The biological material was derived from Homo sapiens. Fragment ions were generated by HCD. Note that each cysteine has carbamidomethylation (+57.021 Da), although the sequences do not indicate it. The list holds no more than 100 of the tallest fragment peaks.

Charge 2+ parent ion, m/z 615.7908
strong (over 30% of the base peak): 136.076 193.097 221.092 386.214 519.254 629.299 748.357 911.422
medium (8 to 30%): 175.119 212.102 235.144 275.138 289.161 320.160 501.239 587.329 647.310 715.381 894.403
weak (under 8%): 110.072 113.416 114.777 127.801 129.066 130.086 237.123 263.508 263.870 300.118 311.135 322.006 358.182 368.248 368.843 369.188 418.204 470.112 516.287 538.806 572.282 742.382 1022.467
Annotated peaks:
136.08,Y immonium
175.12,y1
193.10,a2
221.09,b2
289.16,y2
320.16,b3
418.20,y3
501.24,y4-H2O
519.25,y4
629.30,y5-H2O
647.31,y5
748.36,y6
894.40,y7-NH3
911.42,y7
Potential peptides:
1. GYVYTQTQ[+0.9840]NR - good, 95%
2. GYVYTQTQN[+0.9840]R - speculative, 5%
PTMs: deamidation on Q8; Formula: C53H79N15O19; Calculated mass: 1229.5677 Da; Error: -0.5 ppm; Share of listed intensity explained: 66%; Precursor neutral mass: 1229.567 Da; Residues whose order the peaks leave open: G1-Y2